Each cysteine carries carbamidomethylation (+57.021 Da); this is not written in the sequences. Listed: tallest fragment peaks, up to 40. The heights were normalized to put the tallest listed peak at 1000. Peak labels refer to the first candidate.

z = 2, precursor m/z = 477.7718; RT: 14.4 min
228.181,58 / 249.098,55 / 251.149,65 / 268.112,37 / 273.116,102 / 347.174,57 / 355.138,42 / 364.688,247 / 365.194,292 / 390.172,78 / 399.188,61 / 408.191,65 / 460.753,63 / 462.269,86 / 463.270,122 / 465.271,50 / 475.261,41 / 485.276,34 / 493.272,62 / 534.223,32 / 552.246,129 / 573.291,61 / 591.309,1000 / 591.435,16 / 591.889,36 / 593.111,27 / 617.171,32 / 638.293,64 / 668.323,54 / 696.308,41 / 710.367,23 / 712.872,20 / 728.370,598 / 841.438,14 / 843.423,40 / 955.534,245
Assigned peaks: 462.269 y4; 591.309 y5; 728.370 y6; 364.688 y6++; 841.438 y7; 493.272 b4; 573.291 y5-H2O; 710.367 y6-H2O; 475.261 b4-H2O; 251.149 internal IH
First choice: LIHESISR (99%)
Elemental formula: C41H71N13O13; Precursor error: -0.4 ppm; Intensity explained: 54%; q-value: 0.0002; Neutral mass: 953.529 Da; Stretches of unproven order: S5-R8

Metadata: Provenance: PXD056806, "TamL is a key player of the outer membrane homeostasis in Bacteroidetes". Sample: Flavobacterium johnsoniae. Experimental condition: medium: CYE medium. The enzyme used for digestion was trypsin. The mass spectrometer was timsTOF Pro.